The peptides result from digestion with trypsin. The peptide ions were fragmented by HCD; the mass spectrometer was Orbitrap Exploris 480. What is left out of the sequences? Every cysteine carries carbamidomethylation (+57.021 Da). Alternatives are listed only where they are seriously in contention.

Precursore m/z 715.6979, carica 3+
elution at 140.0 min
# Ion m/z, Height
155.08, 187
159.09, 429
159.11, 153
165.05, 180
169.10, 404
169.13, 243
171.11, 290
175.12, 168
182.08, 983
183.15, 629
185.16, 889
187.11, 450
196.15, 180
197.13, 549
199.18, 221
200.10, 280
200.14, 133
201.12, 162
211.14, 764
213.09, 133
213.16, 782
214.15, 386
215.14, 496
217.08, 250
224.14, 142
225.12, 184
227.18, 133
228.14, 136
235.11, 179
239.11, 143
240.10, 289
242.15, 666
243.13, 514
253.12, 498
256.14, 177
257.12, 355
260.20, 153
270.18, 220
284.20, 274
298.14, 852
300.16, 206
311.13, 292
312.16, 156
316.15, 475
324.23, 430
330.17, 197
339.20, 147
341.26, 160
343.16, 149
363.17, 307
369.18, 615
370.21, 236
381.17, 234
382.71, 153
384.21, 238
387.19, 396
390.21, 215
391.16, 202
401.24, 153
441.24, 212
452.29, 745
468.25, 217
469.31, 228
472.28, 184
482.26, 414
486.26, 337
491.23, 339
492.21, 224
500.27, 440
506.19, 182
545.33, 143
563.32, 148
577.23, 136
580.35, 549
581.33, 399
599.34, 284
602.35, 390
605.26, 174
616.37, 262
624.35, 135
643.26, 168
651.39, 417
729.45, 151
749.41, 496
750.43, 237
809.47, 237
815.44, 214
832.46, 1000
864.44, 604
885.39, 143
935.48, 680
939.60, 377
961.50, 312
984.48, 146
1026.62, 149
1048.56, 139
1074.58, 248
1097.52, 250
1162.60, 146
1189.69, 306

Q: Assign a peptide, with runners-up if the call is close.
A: VLAGPWCAQNLADFGADVIK
Estimated confidence: almost certain

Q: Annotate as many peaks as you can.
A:
  185.16 a2
  213.16 b2
  935.48 y9
  864.44 y8
  749.41 y7
  159.09 Imm-W
  602.35 y6
  284.20 b3
  1097.52 b10
  468.25 y9^2
  260.20 y2
  1162.60 y11
  545.33 y5
  1048.56 y10
  624.35 b6

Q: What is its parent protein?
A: Acyl-CoA transferase/carnitine dehydratase (Rmet_0830, Q1LQ60), residues 15 to 34.

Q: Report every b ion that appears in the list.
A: b2, b3, b6 and b10.